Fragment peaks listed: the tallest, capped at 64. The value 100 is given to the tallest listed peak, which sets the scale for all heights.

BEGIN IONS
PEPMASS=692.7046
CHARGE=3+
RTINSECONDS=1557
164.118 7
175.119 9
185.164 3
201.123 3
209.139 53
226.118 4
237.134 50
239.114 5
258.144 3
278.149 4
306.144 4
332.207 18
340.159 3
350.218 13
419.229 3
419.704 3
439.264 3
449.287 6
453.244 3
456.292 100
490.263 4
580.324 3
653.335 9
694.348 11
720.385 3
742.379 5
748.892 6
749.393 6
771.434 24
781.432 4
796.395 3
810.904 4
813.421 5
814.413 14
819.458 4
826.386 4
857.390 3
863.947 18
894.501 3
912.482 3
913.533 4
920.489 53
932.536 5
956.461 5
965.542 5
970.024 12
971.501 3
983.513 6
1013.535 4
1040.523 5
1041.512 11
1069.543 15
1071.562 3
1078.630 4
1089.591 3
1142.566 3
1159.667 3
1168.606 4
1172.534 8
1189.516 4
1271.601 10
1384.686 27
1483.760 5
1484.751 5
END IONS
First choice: HVIVMAATNRPN[Deamidated]SIDPALR
P(correct): 98%
Runners-up: none
Modifications: deamidation on N12 | Intensity explained: 64% | Protein: Transitional endoplasmic reticulum ATPase (VCP, P55072) | Protein positions: 340-358 | Protein's organism: Homo sapiens
Peaks accounted for: y(1) at 175.119, internal SI at 201.123, a(2) at 209.139, b(2) at 237.134, b(3)-H2O at 332.207, b(3) at 350.218, y(4)-NH3 at 439.264, b(4) at 449.287, y(4) at 456.292, b(5) at 580.324, b(12)++ at 653.335, y(14)++ at 748.892, y(14)++ M+1 at 749.393, y(7) at 771.434, b(15)++ at 810.904, y(15)++ at 814.413, y(16)++ at 863.947, y(17)++ at 920.489, y(18)++ at 970.024, y(9) at 983.513

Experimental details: The sample under study is from Homo sapiens. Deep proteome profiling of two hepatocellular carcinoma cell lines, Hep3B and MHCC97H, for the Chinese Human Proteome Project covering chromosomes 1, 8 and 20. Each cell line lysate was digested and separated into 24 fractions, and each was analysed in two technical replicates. Recorded for this sample: run type: fraction series; strain: Hep3B; material: cells; health: hepatocellular carcinoma; method: Q Exactive, data-dependent LC-MS/MS; fraction: fraction 9. Acquired with HCD fragmentation.